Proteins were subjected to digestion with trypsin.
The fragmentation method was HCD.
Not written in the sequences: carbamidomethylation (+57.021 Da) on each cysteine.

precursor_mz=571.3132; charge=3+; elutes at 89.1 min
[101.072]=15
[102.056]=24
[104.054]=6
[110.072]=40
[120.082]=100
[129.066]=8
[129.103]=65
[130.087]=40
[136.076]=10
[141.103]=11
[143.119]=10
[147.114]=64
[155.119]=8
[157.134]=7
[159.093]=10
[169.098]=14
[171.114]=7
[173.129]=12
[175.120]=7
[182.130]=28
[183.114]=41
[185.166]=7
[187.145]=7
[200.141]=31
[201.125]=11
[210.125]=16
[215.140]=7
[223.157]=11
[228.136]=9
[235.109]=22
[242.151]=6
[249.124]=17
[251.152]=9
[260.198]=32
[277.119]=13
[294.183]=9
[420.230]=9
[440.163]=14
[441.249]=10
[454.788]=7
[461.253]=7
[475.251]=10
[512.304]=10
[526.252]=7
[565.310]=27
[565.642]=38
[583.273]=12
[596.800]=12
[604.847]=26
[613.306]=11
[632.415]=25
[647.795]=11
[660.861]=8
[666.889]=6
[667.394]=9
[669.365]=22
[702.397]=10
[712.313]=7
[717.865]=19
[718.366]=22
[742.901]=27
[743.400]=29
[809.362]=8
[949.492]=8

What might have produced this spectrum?
QVFEGQN(deam)RIHLEIK 95%

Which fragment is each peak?
* 101.072 = a1
* 102.056 = imm(E)
* 110.072 = imm(H)
* 120.082 = imm(F)
* 129.103 = y1-18
* 130.087 = y1-17
* 147.114 = y1
* 200.141 = a2
* 210.125 = b2-18
* 223.157 = internal IH-28
* 228.136 = b2
* 249.124 = internal FE-28
* 251.152 = internal IH
* 260.198 = y2
* 277.119 = internal FE
* 454.788 = y7^2
* 512.304 = y8^2
* 565.310 = precursor-18^3
* 565.642 = precursor-17^3
* 596.800 = b10-18^2
* 604.847 = y10^2
* 669.365 = y11^2
* 717.865 = b12-18^2
* 718.366 = b12-18^2 13C
* 742.901 = y12^2
* 743.400 = y12^2 13C